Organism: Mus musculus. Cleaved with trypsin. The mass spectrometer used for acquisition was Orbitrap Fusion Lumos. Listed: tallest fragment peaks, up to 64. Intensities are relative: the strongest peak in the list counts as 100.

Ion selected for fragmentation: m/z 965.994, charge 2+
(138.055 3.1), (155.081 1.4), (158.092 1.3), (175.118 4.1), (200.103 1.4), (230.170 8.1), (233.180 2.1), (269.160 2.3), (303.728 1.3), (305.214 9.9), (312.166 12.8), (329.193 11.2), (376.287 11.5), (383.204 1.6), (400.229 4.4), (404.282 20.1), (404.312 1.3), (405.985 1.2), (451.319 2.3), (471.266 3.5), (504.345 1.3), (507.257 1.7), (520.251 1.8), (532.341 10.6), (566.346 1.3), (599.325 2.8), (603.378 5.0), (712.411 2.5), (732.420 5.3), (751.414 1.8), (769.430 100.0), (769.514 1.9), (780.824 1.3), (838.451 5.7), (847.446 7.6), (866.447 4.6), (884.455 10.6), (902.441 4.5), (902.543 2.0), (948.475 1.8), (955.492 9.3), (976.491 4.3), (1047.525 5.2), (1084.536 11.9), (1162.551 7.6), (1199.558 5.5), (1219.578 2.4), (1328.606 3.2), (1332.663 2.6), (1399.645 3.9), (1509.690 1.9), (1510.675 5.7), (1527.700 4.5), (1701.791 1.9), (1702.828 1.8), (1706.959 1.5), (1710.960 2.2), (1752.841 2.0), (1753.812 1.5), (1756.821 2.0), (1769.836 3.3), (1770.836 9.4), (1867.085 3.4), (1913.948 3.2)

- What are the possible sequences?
  (tmtpro)-VQAEDEAN(deam)GLQAAPGR
Certainty: 99%

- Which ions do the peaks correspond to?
  155.081 = int(PG) | 158.092 = y(1)-NH3 | 175.118 = y(1) | 200.103 = int(QA) | 305.214 = tag ion | 312.166 = y(3)-NH3 | 329.193 = y(3) | 376.287 = a(1) | 383.204 = y(4)-NH3 | 400.229 = y(4) | 404.282 = b(1) | 471.266 = y(5) | 504.345 = a(2) | 532.341 = b(2) | 599.325 = y(6) | 603.378 = b(3) | 712.411 = y(7) | 732.420 = b(4) | 769.430 = y(8) | 847.446 = b(5) | 884.455 = y(9) | 955.492 = y(10) | 976.491 = b(6) | 1047.525 = b(7) | 1084.536 = y(11) | 1162.551 = b(8) | 1199.558 = y(12) | 1219.578 = b(9) | 1328.606 = y(13) | 1332.663 = b(10) | 1399.645 = y(14) | 1509.690 = y(15)-H2O | 1510.675 = y(15)-NH3 | 1527.700 = y(15)